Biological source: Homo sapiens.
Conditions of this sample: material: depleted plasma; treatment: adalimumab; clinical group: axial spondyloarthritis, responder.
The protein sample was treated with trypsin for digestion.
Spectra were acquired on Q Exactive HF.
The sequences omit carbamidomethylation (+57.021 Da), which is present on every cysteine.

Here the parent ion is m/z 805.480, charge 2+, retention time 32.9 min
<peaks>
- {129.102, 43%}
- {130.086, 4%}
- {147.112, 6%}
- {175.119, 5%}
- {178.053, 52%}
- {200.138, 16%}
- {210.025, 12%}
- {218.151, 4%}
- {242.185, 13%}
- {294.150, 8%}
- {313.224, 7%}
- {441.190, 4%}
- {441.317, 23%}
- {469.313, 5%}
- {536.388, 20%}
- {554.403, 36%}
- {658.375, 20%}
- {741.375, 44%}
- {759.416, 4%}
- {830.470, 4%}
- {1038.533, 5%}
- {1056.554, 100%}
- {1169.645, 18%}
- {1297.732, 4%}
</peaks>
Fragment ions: no assignments
Sequence: unidentified
Precursor neutral mass: 1608.945 Da